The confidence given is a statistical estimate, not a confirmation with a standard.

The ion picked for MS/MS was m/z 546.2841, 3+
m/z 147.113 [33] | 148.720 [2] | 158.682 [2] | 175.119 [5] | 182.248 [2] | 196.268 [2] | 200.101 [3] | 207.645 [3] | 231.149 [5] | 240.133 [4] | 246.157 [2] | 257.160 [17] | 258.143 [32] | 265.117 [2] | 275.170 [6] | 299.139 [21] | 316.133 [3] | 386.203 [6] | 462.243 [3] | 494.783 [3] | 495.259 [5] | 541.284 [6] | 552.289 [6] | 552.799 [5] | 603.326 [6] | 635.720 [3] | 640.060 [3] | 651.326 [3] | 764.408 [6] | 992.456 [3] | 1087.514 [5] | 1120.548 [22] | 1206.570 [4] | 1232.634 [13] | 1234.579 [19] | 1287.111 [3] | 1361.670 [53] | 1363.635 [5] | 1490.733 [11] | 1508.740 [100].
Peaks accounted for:
y1 147.113
y2-H2O 257.160
y2-NH3 258.143
y2 275.170
y3-H2O 386.203
y8^2 494.783
b8^2 495.259
y9^2 552.289
b9 1120.548
y10 1232.634
y11 1361.670
b12 1490.733
y12 1508.740
Best hit: KFEEDRLAMLEQK
Confidence: 0.99
Elemental formula: C71H117N19O23S
Theoretical neutral mass: 1635.8290 Da
Explained intensity: 70%
Bonds covered: 9 of 12
Species: Caenorhabditis elegans
Neutral mass: 1635.830 Da
Residues the ladder does not order: R6-A8, L10-E11

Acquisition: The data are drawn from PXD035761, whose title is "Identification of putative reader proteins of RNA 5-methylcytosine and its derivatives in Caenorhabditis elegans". organism=Caenorhabditis elegans. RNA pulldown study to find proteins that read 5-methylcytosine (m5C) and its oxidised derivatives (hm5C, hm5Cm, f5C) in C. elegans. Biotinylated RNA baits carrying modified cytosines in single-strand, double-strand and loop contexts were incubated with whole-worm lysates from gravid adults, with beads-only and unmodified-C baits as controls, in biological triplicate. Conditions of this sample: material: whole worm lysate, RNA bait pulldown; time: gravid adult; medium: NGM plates with E. coli HB101. The proteins were cleaved with trypsin. What were the spectra measured on? Q Exactive. Peaks come from MaxQuant's processed lists, in which most multiply charged fragments are given as 1+.